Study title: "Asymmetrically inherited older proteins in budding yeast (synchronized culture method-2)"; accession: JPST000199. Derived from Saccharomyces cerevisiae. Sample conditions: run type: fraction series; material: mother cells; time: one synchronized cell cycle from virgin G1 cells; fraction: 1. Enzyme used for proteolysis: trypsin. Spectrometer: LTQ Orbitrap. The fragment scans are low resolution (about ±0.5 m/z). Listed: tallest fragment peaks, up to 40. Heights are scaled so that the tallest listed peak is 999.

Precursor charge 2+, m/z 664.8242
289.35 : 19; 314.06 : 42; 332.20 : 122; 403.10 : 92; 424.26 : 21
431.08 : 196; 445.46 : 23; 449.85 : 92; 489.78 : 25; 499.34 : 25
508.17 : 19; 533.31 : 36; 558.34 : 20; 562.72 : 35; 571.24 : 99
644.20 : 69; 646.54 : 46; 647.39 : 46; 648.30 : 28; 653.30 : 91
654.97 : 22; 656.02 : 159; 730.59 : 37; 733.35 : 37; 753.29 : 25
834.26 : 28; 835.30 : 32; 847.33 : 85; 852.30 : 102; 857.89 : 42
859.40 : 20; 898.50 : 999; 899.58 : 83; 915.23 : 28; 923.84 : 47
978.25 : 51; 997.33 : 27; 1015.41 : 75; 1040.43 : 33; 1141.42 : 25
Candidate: DTDVPAGDIGVGGR
Posterior probability: 99%
Modifications: none | Formula: C54H89N17O22 | Error: -2.2 ppm | Matched intensity: 66% | Cleavages seen: 5 of 13 | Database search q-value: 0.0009
Ions assigned: b3-H2O = 314.06 | b3 = 332.20 | a4 = 403.10 | b4 = 431.08 | y5 = 445.46 | y10++ = 449.85 | y11++ = 499.34 | y6 = 558.34 | a6 = 571.24 | prec-H2O++ = 656.02 | b8-H2O = 753.29 | y10 = 898.50 | y10 isotope = 899.58 | y11 = 997.33 | b11 = 1040.43